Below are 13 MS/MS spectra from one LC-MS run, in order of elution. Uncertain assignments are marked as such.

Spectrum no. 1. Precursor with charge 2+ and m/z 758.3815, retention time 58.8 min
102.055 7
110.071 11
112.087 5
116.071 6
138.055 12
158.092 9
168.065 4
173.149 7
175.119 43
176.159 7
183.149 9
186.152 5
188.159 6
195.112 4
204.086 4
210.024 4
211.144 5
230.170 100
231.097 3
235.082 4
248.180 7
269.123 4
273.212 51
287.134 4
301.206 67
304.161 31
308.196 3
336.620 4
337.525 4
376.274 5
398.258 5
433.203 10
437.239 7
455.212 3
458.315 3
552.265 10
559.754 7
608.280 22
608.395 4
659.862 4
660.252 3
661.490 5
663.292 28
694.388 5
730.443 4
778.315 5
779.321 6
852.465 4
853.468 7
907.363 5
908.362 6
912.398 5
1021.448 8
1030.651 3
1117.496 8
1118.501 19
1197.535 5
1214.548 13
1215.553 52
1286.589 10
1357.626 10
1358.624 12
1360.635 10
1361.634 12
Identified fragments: 175.119 y_1 +R | 304.161 y_2 +E | 433.203 y_3 +E | 663.292 y_5 +TE | 778.315 y_6 +D | 907.363 y_7 +E | 1117.496 y_9 +PL | 1214.548 y_10 +P | 301.206 b_1 +(tmt)-A | 398.258 b_2 +P | 608.395 b_4 +PL | 852.465 b_6 +ED | 158.092 y_1-17 | 287.134 y_2-17 | 273.212 a_1 | 308.196 internal PPL | 437.239 internal PPLE | 455.212 internal PLED | 552.265 internal PPLED | 102.055 immonium E | 112.087 immonium R-17 | 230.170 whole tag | 779.321 y_6 M+1 | 853.468 b_6 M+1 | 908.362 y_7 M+1 | 1118.501 y_9 M+1 | 1215.553 y_10 M+1
Candidate peptides: {"(tmt)-APPLEDTEEER picked at isotope +1": "secure"}
Elemental formula: C61[13C]4H104N15[15N]O25; Calculated mass: 1513.7463 Da

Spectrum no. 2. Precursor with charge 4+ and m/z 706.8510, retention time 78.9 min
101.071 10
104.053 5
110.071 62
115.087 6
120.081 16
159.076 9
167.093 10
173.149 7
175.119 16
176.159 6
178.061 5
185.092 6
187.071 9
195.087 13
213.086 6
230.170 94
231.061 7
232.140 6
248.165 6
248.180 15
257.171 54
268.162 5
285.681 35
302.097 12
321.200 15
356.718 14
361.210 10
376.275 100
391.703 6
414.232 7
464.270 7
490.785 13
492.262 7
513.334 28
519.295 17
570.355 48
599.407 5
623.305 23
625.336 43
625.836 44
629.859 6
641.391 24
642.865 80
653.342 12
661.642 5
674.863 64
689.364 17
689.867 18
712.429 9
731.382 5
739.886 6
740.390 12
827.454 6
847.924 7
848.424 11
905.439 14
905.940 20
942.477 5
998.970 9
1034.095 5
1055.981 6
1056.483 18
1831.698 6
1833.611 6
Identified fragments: 376.275 y_1 +K(tmt) | 513.334 y_2 +H | 257.171 y_2^2 | 570.355 y_3 +G | 285.681 y_3^2 | 641.391 y_4 +A | 321.200 y_4^2 | 712.429 y_5 +A | 356.718 y_5^2 | 827.454 y_6 +D | 414.232 y_6^2 | 942.477 y_7 +D | 361.210 b_1 +(tmt)-M | 623.305 b_3 +FD | 490.785 b_4^2 +K(tmt) | 519.295 b_5^2 +G | 625.336 b_7^2 +PD | 689.364 b_8^2 +Q | 739.886 b_9^2 +T | 847.924 b_11^2 +TD | 905.439 b_12^2 +D | 1055.981 b_15^2 +ADD | 731.382 b_9-17^2 | 159.076 internal DA-28 | 167.093 internal GH-28 | 185.092 internal PD-28 | 187.071 internal DA | 195.087 internal GH | 213.086 internal PD | 231.061 internal DD | 302.097 internal DDA | 101.071 immonium Q | 104.053 immonium M | 110.071 immonium H | 120.081 immonium F | 230.170 whole tag | 625.836 b_7^2 M+1 | 689.867 b_8^2 M+1 | 740.390 b_9^2 M+1 | 848.424 b_11^2 M+1 | 905.940 b_12^2 M+1 | 1056.483 b_15^2 M+1
Candidate peptides: {"(tmt)-MFDK(tmt)GPDQTTDDADDAAGHK(tmt) picked at isotope +2": "secure"}
Elemental formula: C111[13C]12H191N28[15N]3O42S; Calculated mass: 2821.3797 Da; Protein: Regulatory-associated protein of mTOR (Rptor, Q8K4Q0); Location: 929-948; Taxon: Mus musculus

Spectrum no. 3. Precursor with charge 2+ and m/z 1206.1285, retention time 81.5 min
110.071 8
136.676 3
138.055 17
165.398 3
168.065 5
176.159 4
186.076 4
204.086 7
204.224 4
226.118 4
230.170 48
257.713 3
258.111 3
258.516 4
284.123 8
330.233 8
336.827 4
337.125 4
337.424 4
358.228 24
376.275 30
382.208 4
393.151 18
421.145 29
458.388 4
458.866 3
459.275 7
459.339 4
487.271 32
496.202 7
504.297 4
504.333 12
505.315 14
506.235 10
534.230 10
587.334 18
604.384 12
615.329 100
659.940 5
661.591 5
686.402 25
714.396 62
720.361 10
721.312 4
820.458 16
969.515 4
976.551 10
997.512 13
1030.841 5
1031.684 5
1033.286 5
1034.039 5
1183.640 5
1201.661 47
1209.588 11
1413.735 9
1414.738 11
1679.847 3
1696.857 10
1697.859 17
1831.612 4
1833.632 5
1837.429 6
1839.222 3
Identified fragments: 376.275 y_1 +K(tmt) | 505.315 y_2 +E | 604.384 y_3 +V | 820.458 y_5 +SE | 976.551 y_7 +GV | 1201.661 y_9 +PQ | 1413.735 y_11 +PD | 1696.857 y_14 +PGE | 358.228 b_1 +(tmt)-Q | 487.271 b_2 +E | 615.329 b_3 +Q | 714.396 b_4 +V | 997.512 b_7 +PGE | 1209.588 b_9 +PD | 1183.640 y_9-18 | 330.233 a_1 | 459.275 a_2 | 587.334 a_3 | 686.402 a_4 | 969.515 a_7 | 226.118 internal PQ | 284.123 internal PGE | 382.208 internal QVPG | 496.202 internal PGEPD | 230.170 whole tag | 1414.738 y_11 M+1 | 1697.859 y_14 M+1
Candidate peptides: {"(tmt)-QEQVPGEPDPQGVSEVEK(tmt) picked at isotope +1": "secure"}
Elemental formula: C98[13C]8H170N24[15N]2O37; Calculated mass: 2409.2429 Da; Protein: Opioid growth factor receptor (Ogfr, Q99PG2); Location: 375-392; Taxon: Mus musculus

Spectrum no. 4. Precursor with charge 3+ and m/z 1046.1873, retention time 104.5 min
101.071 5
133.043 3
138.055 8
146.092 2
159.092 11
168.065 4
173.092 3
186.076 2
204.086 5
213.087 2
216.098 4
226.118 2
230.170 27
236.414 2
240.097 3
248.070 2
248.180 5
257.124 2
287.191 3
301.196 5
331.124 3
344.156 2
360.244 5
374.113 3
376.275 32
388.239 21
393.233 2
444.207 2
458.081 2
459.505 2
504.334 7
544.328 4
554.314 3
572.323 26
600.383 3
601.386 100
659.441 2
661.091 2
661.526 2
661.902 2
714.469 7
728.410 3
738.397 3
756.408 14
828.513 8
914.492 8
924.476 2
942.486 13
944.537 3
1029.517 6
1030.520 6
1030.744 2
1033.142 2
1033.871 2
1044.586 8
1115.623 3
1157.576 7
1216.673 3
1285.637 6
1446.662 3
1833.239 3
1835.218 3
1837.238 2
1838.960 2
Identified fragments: 376.275 y_1 +K(tmt) | 504.334 y_2 +Q | 601.386 y_3 +P | 301.196 y_3^2 | 714.469 y_4 +L | 828.513 y_5 +N | 1044.586 y_7 +TD | 1115.623 y_8 +A | 1216.673 y_9 +T | 287.191 b_1 +(tmt)-G | 388.239 b_2 +T | 572.323 b_4 +PS | 756.408 b_6 +PS | 942.486 b_7 +W | 1029.517 b_8 +S | 1157.576 b_9 +Q | 1285.637 b_10 +Q | 554.314 b_4-18 | 738.397 b_6-18 | 924.476 b_7-18 | 360.244 a_2 | 544.328 a_4 | 728.410 a_6 | 914.492 a_7 | 173.092 internal TA | 216.098 internal SQ | 226.118 internal PQ | 248.070 internal C(cam)S | 257.124 internal QQ | 331.124 internal TDN | 344.156 internal SQQ | 444.207 internal TDNL | 101.071 immonium Q | 133.043 immonium C(cam) | 159.092 immonium W | 230.170 whole tag | 1030.520 b_8 M+1
Candidate peptides: {"(tmt)-GTPSPSWSQQC(cam)SGSLETATDNLPQK(tmt) picked at isotope +2": "secure"}
Elemental formula: C127[13C]8H214N34[15N]2O47S; Calculated mass: 3133.5392 Da; Protein: Protein Shroom3 (Shroom3, Q9QXN0); Location: 355-379; Taxon: Mus musculus

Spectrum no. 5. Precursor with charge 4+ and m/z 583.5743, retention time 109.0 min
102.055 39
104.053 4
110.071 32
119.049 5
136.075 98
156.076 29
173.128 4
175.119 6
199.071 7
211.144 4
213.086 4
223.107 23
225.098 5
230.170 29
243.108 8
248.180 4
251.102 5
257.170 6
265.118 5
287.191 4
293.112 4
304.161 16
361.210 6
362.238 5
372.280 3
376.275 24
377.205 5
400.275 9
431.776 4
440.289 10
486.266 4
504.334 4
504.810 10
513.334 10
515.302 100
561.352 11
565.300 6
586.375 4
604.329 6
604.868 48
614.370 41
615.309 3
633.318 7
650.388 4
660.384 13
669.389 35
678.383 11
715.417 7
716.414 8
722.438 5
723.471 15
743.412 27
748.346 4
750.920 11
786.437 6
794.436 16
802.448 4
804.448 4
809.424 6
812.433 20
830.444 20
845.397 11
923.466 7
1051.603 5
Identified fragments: 376.275 y_1 +K(tmt) | 513.334 y_2 +H | 257.170 y_2^2 | 723.471 y_4 +PL | 362.238 y_4^2 | 440.289 y_5^2 +R | 504.810 y_6^2 +E | 561.352 y_7^2 +L | 604.868 y_8^2 +S | 669.389 y_9^2 +E | 750.920 y_10^2 +Y | 794.436 y_11^2 +S | 287.191 b_1 +(tmt)-G | 400.275 b_2 +L | 515.302 b_3 +D | 614.370 b_4 +V | 743.412 b_5 +E | 830.444 b_6 +S | 431.776 y_5-17^2 | 660.384 y_9-18^2 | 812.433 b_6-18 | 372.280 a_2 | 586.375 a_4 | 715.417 a_5 | 802.448 a_6 | 211.144 internal PL | 223.107 internal SY-28 | 251.102 internal SY | 265.118 internal YE-28 | 293.112 internal YE | 486.266 internal SLER | 102.055 immonium E | 110.071 immonium H | 136.075 immonium Y | 230.170 whole tag | 716.414 a_5 M+1
Candidate peptides: {"(tmt)-GLDVESYESLERPLHK(tmt) picked at isotope +1": "secure"}
Elemental formula: C98[13C]8H170N24[15N]2O32; Calculated mass: 2329.2684 Da; Protein: Inactive tyrosine-protein kinase PEAK1 (Peak1, Q69Z38); Location: 1198-1213; Taxon: Mus musculus

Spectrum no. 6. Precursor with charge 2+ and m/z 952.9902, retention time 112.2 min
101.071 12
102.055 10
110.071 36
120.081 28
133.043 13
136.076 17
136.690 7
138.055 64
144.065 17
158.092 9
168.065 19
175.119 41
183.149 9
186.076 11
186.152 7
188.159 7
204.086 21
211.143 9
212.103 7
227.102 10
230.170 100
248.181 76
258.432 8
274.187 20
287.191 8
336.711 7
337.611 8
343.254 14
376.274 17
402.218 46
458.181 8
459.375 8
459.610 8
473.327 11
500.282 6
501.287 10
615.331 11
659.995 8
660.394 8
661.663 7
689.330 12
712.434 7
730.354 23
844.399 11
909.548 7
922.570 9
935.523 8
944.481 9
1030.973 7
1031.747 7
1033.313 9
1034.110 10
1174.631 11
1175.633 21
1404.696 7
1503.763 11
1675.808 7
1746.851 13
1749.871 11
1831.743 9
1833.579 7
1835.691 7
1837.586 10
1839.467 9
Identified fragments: 175.119 y_1 +R | 274.187 y_2 +V | 1404.696 y_12 | 1503.763 y_13 +V | 287.191 b_1 +(tmt)-G | 402.218 b_2 +D | 501.287 b_3 +V | 615.331 b_4 +N | 730.354 b_5 +D | 844.399 b_6 +N | 158.092 y_1-17 | 944.481 precursor-17^2 | 101.071 immonium Q | 120.081 immonium F | 230.170 whole tag
Candidate peptides: {"(tmt)-GDVNDNFQGVLQ(deam)NVR": "outside chance", "(tmt)-GDVNDNFQGVLQN(deam)VR": "outside chance", "(tmt)-GDVNDNFQ(deam)GVLQNVR": "outside chance", "(tmt)-GDVNDNFQGVLQNVR picked at isotope +1": "outside chance"}
Protein: Thrombospondin-1 (Thbs1, P35441); Location: 202-216; Taxon: Mus musculus

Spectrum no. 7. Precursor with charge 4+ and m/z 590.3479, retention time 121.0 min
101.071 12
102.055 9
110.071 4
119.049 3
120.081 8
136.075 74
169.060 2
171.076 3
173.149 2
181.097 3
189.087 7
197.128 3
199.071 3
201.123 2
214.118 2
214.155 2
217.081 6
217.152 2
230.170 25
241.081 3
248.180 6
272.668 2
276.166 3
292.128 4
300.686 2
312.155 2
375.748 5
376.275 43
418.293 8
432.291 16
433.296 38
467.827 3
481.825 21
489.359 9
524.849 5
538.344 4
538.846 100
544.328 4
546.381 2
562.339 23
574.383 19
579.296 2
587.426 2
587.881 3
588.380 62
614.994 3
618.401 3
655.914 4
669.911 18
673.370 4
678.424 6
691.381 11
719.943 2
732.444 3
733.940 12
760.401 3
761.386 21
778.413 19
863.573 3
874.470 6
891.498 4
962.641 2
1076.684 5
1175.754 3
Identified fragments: 376.275 y_1 +K(tmt) | 433.296 y_2 +G | 217.152 y_2^2 | 562.339 y_3 +E | 691.381 y_4 +E | 778.413 y_5 +S | 891.498 y_6 +I | 587.426 b_1 +(tmt)-K(tmt) | 375.748 b_2^2 +Y | 863.573 b_3 +I | 432.291 b_3^2 | 962.641 b_4 +V | 481.825 b_4^2 | 1076.684 b_5 +N | 538.846 b_5^2 | 1175.754 b_6 +V | 588.380 b_6^2 | 669.911 b_7^2 +Y | 733.940 b_8^2 +Q | 544.328 y_3-18 | 272.668 y_3-18^2 | 673.370 y_4-18 | 760.401 y_5-18 | 761.386 y_5-17 | 874.470 y_6-17 | 189.087 internal SE-28 | 199.071 internal SE-18 | 201.123 internal IS | 214.118 internal VN | 217.081 internal SE | 292.128 internal YQ | 101.071 immonium Q | 102.055 immonium E | 136.075 immonium Y | 230.170 whole tag
Candidate peptides: {"(tmt)-K(tmt)YIVNVYQISEEGK(tmt) picked at isotope +1": "secure"}
Elemental formula: C100[13C]12H180N21[15N]3O30; Calculated mass: 2356.3611 Da; Protein: Fibronectin (Fn1, P11276); Location: 784-797; Taxon: Mus musculus

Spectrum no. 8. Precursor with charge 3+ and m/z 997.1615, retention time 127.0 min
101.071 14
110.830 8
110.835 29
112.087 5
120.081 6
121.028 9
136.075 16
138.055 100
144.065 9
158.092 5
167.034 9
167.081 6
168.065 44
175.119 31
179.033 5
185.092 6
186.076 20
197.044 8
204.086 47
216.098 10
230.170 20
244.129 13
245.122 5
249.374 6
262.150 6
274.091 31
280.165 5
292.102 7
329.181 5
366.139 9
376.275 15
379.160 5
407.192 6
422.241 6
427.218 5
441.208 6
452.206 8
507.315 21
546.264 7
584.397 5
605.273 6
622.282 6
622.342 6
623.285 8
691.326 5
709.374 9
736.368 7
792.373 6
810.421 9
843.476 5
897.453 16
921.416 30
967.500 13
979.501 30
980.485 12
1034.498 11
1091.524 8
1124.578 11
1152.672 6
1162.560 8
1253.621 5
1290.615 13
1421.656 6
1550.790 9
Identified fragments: 376.275 y_1 +K(tmt) | 507.315 y_2 +M | 622.342 y_3 +D | 709.374 y_4 +S | 810.421 y_5 +T | 897.453 y_6 +S | 1124.578 y_9 +GGL | 1253.621 y_10 +E | 1550.790 y_13 +PSL | 691.326 b_5 | 792.373 b_6 +T | 921.416 b_7 +E | 1034.498 b_8 +I | 1091.524 b_9 +G | 1162.560 b_10 +A | 1290.615 b_11 +Q | 427.218 internal PSLE | 101.071 immonium Q | 230.170 whole tag
Candidate peptides: {"(tmt)-MEGGSTEIGAQM(ox)PSLEGGLSTSDMK(tmt) picked at isotope +2": "favoured", "(tmt)-MEGGSTEIGAQMP(ox)SLEGGLSTSDMK(tmt) picked at isotope +2": "outside chance"}
The peaks do not settle the modification site.
Protein: AHNAK nucleoprotein (Ahnak, E9Q616); Location: 5028-5052; Taxon: Mus musculus

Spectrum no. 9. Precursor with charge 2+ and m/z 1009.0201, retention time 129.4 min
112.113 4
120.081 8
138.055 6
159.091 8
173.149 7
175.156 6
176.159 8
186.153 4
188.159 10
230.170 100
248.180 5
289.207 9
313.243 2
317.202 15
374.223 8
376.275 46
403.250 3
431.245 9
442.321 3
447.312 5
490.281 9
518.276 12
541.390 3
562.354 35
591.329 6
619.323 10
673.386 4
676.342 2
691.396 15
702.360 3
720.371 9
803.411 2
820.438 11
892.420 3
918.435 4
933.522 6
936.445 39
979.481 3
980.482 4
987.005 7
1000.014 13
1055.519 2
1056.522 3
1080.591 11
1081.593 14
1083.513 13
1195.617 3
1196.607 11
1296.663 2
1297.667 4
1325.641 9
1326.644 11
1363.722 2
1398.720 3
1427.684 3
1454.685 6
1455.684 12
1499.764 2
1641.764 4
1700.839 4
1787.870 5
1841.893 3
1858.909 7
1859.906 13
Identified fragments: 376.275 y_1 +K(tmt) | 562.354 y_2 +W | 691.396 y_3 +E | 820.438 y_4 +E | 933.522 y_5 +L | 1080.591 y_6 +F | 1195.617 y_7 +D | 1296.663 y_8 +T | 317.202 b_1 +(tmt)-S | 374.223 b_2 +G | 431.245 b_3 +G | 518.276 b_4 +S | 619.323 b_5 +T | 720.371 b_6 +T | 936.445 b_8 +TD | 1083.513 b_9 +F | 1196.607 b_10 +L | 1325.641 b_11 +E | 1454.685 b_12 +E | 673.386 y_3-18 | 702.360 b_6-18 | 803.411 b_7-18 | 918.435 b_8-18 | 289.207 a_1 | 403.250 a_3 | 490.281 a_4 | 591.329 a_5 | 1055.519 a_9 | 1000.014 precursor-17^2 | 120.081 immonium F | 159.091 immonium W | 230.170 whole tag | 1056.522 a_9 M+1 | 1081.593 y_6 M+1 | 1297.667 y_8 M+1 | 1326.644 b_11 M+1 | 1455.684 b_12 M+1
Candidate peptides: {"(tmt)-SGGSTTTDFLEEWK(tmt) picked at isotope +1": "secure"}
Elemental formula: C84[13C]8H140N18[15N]2O30; Calculated mass: 2015.0253 Da; Protein: PRKC apoptosis WT1 regulator protein (Pawr, Q925B0); Location: 8-21; Taxon: Mus musculus

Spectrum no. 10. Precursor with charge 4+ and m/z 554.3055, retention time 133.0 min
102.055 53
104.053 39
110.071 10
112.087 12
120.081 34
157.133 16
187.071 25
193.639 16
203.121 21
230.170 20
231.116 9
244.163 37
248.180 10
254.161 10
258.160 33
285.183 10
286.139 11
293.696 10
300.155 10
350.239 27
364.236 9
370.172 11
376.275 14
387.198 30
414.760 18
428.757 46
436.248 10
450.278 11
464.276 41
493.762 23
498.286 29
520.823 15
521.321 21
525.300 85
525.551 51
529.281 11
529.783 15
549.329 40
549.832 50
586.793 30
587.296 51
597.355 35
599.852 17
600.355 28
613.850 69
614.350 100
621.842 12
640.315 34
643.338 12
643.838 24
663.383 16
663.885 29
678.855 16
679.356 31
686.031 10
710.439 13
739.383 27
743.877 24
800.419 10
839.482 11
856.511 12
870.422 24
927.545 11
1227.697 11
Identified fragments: 387.198 y_3 +PRD | 493.762 y_8^2 | 586.793 y_10^2 +GE | 643.338 y_11^2 +L | 678.855 y_12^2 +A | 193.639 b_1^2 +(tmt)-R | 258.160 b_2^2 +E | 364.236 b_4^2 +VL | 856.511 b_5 +E | 428.757 b_5^2 | 927.545 b_6 +A | 464.276 b_6^2 | 520.823 b_7^2 +L | 549.329 b_8^2 +G | 613.850 b_9^2 +E | 663.383 b_10^2 +V | 370.172 y_3-17 | 640.315 y_5-17 | 739.383 y_6-17 | 870.422 y_7-17 | 498.286 b_2-17 | 597.355 b_3-17 | 710.439 b_4-17 | 839.482 b_5-17 | 187.071 internal GE | 203.121 internal VM-28 | 231.116 internal VM | 254.161 internal RP | 286.139 internal GEV | 300.155 internal LGE | 102.055 immonium E | 104.053 immonium M | 112.087 immonium R-17 | 230.170 whole tag | 521.321 b_7^2 M+1 | 549.832 b_8^2 M+1 | 587.296 y_10^2 M+1 | 614.350 b_9^2 M+1 | 643.838 y_11^2 M+1 | 663.885 b_10^2 M+1 | 679.356 y_12^2 M+1
Candidate peptides: {"(tmt)-REVLEALGEVMVNRPRD picked at isotope +2": "secure"}
Elemental formula: C91[13C]4H163N28[15N]O29S; Calculated mass: 2211.1997 Da; Protein: ATP-binding cassette sub-family F member 1 (Abcf1, Q6P542); Location: 821-837; Taxon: Mus musculus

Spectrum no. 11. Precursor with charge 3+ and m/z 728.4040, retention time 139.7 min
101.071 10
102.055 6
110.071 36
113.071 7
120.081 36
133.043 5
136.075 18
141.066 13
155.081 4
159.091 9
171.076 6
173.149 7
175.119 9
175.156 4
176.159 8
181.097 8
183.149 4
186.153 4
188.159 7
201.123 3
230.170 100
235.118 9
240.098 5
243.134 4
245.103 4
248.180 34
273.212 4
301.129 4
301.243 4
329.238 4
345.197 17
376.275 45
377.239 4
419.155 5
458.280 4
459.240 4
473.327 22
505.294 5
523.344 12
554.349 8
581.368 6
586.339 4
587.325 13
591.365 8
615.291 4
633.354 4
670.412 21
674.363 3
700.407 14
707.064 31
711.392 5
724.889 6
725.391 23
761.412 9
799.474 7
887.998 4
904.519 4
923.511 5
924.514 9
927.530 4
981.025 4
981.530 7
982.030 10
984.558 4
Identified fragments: 376.275 y_1 +K(tmt) | 523.344 y_2 +F | 670.412 y_3 +F | 904.519 y_5 +PH | 345.197 b_1 +(tmt)-D | 458.280 b_2 +L | 587.325 b_3 +E | 700.407 b_4 +L | 799.474 b_5 +V | 927.530 b_6 +Q | 984.558 b_7 +G | 101.071 immonium Q | 102.055 immonium E | 110.071 immonium H | 120.081 immonium F | 230.170 whole tag
Candidate peptides: {"(tmt)-DLELVQGFM(ox)PHFFK(tmt) picked at isotope +1": "probable"}
Elemental formula: C98[13C]8H158N20[15N]2O25S; Calculated mass: 2181.1698 Da; Protein: Plasminogen activator inhibitor 1 (Serpine1, P22777); Location: 125-138; Taxon: Mus musculus

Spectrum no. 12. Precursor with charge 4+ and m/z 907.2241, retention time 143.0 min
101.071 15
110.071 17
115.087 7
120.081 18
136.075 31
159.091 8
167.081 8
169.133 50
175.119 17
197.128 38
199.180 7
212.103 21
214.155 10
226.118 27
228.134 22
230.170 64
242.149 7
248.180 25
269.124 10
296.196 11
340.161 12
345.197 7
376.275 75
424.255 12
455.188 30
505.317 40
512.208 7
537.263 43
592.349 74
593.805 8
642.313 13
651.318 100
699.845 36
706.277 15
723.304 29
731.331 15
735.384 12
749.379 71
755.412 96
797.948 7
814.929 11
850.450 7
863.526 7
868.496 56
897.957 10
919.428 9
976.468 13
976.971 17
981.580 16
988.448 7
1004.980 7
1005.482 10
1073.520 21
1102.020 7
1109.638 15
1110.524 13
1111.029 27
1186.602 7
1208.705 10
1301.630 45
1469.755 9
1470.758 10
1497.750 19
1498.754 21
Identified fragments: 376.275 y_1 +K(tmt) | 505.317 y_2 +E | 592.349 y_3 +S | 755.412 y_4 +Y | 868.496 y_5 +I | 981.580 y_6 +I | 1109.638 y_7 +Q | 1208.705 y_8 +V | 345.197 b_1 +(tmt)-D | 1073.520 b_7 | 537.263 b_7^2 | 1186.602 b_8 +I | 593.805 b_8^2 | 1301.630 b_9 +D | 651.318 b_9^2 | 699.845 b_10^2 +P | 1497.750 b_11 +V | 749.379 b_11^2 | 976.468 b_15^2 | 1004.980 b_16^2 +G | 1110.524 b_18^2 +PN | 242.149 b_2-18^2 | 642.313 b_9-18^2 | 1102.020 b_18-17^2 | 1469.755 a_11 | 169.133 internal PV-28 | 197.128 internal PV | 212.103 internal PN | 226.118 internal PQ | 228.134 internal VQ | 269.124 internal GPN | 296.196 internal PVV | 340.161 internal PQN | 424.255 internal PVVQ | 455.188 internal PQND | 512.208 internal PQNDG | 101.071 immonium Q | 136.075 immonium Y | 159.091 immonium W | 230.170 whole tag | 976.971 b_15^2 M+1 | 1005.482 b_16^2 M+1 | 1111.029 b_18^2 M+1 | 1470.758 a_11 M+1 | 1498.754 b_11 M+1
Candidate peptides: {"(tmt)-DRAEWADIDPVPQNDGPNPVVQIIYSEK(tmt) picked at isotope +2": "probable"}
Elemental formula: C156[13C]8H253N39[15N]2O51; Calculated mass: 3622.8673 Da; Protein: Protein farnesyltransferase/geranylgeranyltransferase type-1 subunit alpha (Fnta, Q61239); Location: 68-95; Taxon: Mus musculus

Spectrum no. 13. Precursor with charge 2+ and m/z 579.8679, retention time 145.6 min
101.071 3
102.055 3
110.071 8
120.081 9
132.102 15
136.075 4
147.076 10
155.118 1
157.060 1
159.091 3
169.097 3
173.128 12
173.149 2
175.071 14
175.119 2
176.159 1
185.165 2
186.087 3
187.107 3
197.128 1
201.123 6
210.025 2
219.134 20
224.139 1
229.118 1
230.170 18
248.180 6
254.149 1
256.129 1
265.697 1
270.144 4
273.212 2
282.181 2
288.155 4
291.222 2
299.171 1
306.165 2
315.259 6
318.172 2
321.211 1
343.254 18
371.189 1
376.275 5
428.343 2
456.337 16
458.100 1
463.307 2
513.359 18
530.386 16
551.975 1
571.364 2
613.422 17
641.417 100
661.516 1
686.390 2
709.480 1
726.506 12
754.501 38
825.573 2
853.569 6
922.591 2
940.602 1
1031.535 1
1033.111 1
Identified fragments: 132.102 y_1 +I | 219.134 y_2 +S | 306.165 y_3 +S | 343.254 b_1 +(tmt)-L | 456.337 b_2 +I | 513.359 b_3 +G | 641.417 b_4 +Q | 754.501 b_5 +I | 853.569 b_6 +V | 940.602 b_7 +S | 201.123 y_2-18 | 288.155 y_3-18 | 922.591 b_7-18 | 315.259 a_1 | 428.343 a_2 | 613.422 a_4 | 726.506 a_5 | 825.573 a_6 | 147.076 internal SS-28 | 157.060 internal SS-18 | 169.097 internal VS-18 | 175.071 internal SS | 186.087 internal GQ | 187.107 internal VS | 299.171 internal IGQ | 101.071 immonium Q | 230.170 whole tag
Candidate peptides: {"(tmt)-LIGQIVSSI": "secure"}
Elemental formula: C50[13C]4H96N11[15N]O15; Calculated mass: 1157.7223 Da

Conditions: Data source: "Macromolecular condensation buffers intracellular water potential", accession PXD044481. Origin (species): Mus musculus. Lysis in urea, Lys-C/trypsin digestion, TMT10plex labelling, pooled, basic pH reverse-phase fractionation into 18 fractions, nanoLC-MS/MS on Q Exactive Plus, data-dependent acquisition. Sample details: material: primary lung fibroblasts; tmt channels: control, hypoosmotic, hyperosmotic, low temperature, high temperature (duplicates) mixed in one run. Protein cleavage by trypsin. Which fragmentation method? HCD.